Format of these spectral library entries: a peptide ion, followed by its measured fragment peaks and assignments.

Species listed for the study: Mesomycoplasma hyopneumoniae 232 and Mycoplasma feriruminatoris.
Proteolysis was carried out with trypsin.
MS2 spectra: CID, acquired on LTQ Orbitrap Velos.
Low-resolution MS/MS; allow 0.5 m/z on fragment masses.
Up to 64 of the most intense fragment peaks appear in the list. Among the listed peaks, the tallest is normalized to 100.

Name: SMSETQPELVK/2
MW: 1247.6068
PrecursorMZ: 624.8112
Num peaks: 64
191.0 5 a2
219.1 7 b2
246.2 4 y2
306.2 4 b3
358.3 5
407.5 6
417.1 7 b4-H2O
435.2 5 b4
483.0 4
497.5 7
498.3 7
500.2 5
506.9 56 y9-H2O 2+
509.4 6
515.7 18 y9 2+
516.3 4
518.1 9 b5-H2O
519.1 6
532.4 5
536.3 8 b5
537.3 5
551.5 4
553.5 7
560.8 39
561.4 21
564.5 5
567.4 5 y5-H2O
571.4 7
572.5 12 y10-H2O 2+
573.4 10
574.2 4
578.8 7
579.5 6
581.3 7 y10 2+
585.4 100 y5
586.4 18 y5 iso1
588.4 4
589.4 6
592.4 4
594.3 5
597.5 9
646.3 17 b6-H2O
664.3 12 b6
695.5 5 y6-H2O
696.4 9 y6-NH3
713.4 23 y6
714.5 5 y6 iso1
765.2 5
772.4 4
773.7 5
802.6 6
814.5 46 y7
815.5 13 y7 iso1
859.3 21
860.2 5
925.6 4 y8-H2O
943.6 13 y8
1003.5 7 b9
1012.7 8
1030.6 60 y9
1031.6 20 y9 iso1
1084.6 5 b10-H2O
1102.4 9 b10
1103.6 6 b10 iso1
Conf.: 99%

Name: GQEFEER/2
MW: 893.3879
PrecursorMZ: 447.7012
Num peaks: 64
141.1 2
152.0 4
169.0 15 b2-NH3
175.0 6 y1
186.0 29 b2
241.1 2
280.2 3
281.2 5
286.2 3
298.1 10 b3-NH3
304.1 26 y2
315.1 15 b3
341.0 4
342.1 4
343.0 15
345.3 3
360.5 3
361.3 3
366.3 2
367.3 3
368.3 4
376.2 2
382.1 3
383.9 3
388.1 3
389.0 3
389.9 4
398.0 6
398.9 5
400.0 3
401.1 3
401.9 5
403.1 4
407.4 5
408.2 4
409.3 4
410.3 8 y6-H2O 2+
412.3 3
413.3 2
414.4 3
415.3 12
416.3 10
417.2 6
418.1 2
419.1 7
420.3 6
421.5 21
422.2 6
462.3 3 b4
517.4 3
544.1 3
556.0 6
580.2 71 y4
581.2 9 y4 iso1
585.5 4
591.2 3 b5
665.4 4
666.3 2
691.3 9 y5-H2O
692.4 2 y5-H2O iso1
709.3 100 y5
710.3 16 y5 iso1
720.3 3 b6
820.3 2 y6-NH3
Conf.: 98%